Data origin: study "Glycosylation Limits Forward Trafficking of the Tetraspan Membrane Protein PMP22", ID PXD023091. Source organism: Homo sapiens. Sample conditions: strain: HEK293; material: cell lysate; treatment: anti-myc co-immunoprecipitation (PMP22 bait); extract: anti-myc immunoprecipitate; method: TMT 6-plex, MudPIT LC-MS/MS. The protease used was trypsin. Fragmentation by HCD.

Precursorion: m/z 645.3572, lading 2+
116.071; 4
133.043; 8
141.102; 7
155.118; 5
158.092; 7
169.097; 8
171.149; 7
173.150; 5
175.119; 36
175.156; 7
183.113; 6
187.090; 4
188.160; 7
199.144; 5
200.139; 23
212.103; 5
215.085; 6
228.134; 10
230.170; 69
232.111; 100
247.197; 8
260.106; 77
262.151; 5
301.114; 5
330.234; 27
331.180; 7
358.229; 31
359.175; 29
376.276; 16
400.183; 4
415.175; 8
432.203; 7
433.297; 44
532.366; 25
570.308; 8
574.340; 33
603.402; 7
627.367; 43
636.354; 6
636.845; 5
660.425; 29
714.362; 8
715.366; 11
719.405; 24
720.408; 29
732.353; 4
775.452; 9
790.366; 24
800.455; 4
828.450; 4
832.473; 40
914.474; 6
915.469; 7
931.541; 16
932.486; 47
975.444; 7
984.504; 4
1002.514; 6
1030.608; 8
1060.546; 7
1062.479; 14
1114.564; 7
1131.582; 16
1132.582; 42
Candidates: {"C[Carbamidomethyl]VVVGDGAVGK[TMT6plex]": 0.99}
Formula: C52[13C]4H97N14[15N]O17S
Monoisotopic mass: 1288.7012 Da
Precursor mass error: -1.1 ppm
Cleavages seen: 9 of 10
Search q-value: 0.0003
Observed mass: 1288.700 Da
Order not fixed by the main ion series: C1-V2
Annotated peaks: [(133.043, "a1"), (228.134, "internal GAV"), (230.170, "tag ion"), (232.111, "a2"), (260.106, "b2"), (301.114, "internal GDGA"), (331.180, "a3"), (359.175, "b3"), (376.276, "y1"), (433.297, "y2"), (532.366, "y3"), (603.402, "y4"), (636.354, "parent-H2O++"), (636.845, "parent-NH3++"), (660.425, "y5"), (775.452, "y6"), (832.473, "y7"), (931.541, "y8"), (1030.608, "y9")]